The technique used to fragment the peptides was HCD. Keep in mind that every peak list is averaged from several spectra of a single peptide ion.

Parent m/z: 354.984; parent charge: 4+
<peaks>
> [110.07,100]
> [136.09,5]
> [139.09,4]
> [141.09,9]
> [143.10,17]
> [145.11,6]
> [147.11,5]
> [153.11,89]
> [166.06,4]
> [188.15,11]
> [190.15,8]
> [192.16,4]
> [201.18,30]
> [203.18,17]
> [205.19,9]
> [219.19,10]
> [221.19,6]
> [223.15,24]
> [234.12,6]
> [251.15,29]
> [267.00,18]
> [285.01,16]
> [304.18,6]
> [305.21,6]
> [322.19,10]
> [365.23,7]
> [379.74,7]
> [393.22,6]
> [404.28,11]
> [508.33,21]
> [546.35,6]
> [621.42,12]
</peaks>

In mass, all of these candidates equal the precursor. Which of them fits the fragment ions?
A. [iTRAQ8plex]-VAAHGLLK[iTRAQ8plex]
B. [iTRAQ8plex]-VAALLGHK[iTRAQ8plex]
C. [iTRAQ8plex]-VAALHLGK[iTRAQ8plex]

It is C, [iTRAQ8plex]-VAALHLGK[iTRAQ8plex]. b and y ions matched in the spectrum: 2 for A, 3 for B and 5 for C.

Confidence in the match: 99%
Fragment matches: 508.33 [y2 +GK[iTRAQ8plex]], 621.42 [y3 +L], 379.74 [y4 2+ +H], 404.28 [b1 +[iTRAQ8plex]-V], 546.35 [b3 +AA], 322.19 [int(ALH)], 393.22 [int(AALH)], 110.07 [immonium H], 305.21 [cleaved tag]